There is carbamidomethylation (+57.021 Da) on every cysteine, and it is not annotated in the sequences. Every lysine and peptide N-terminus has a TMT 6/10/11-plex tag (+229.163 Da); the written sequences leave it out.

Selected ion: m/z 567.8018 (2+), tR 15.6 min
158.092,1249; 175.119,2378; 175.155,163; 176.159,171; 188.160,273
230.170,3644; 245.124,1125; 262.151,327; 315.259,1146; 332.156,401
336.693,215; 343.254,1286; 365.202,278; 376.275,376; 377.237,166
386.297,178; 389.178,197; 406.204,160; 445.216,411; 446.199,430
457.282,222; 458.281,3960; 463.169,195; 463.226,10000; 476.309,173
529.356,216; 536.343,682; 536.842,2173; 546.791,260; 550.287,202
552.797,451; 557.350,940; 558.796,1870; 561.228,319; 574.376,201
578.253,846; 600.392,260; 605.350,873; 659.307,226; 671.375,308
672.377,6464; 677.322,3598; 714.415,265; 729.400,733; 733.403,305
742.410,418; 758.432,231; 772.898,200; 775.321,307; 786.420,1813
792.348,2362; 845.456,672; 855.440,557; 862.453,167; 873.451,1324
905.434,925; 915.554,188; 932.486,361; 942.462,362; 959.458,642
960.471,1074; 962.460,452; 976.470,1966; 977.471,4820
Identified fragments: 175.119: y1, 262.151: y2, 406.204: y4, 463.226: y5, 578.253: y6, 677.322: y7, 792.348: y8, 343.254: b1, 458.281: b2, 557.350: b3, 672.377: b4, 729.400: b5, 786.420: b6, 873.451: b7, 158.092: y1-NH3, 245.124: y2-NH3, 332.156: y3-NH3, 389.178: y4-NH3, 445.216: y5-H2O, 446.199: y5-NH3, 561.228: y6-NH3, 659.307: y7-H2O, 775.321: y8-NH3, 855.440: b7-H2O, 315.259: a1, 529.356: a3, 845.456: a7, 558.796: precursor-H2O^2, 230.170: whole tag
Proposed sequence: IDVDGGSSR - 99%
Molecular formula: C43[13C]4H80N13[15N]O18 | Calculated monoisotopic mass: 1133.5880 Da | Precursor mass error: +1.0 ppm | Matched intensity: 71% | Bonds covered: 8 of 8 | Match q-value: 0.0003 | Residues the ladder does not order: none

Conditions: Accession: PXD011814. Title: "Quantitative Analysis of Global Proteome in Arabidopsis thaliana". Taxon: Arabidopsis thaliana. The sample: material: seedling. Digestion: trypsin. Precursors were fragmented using HCD; instrument: Q Exactive.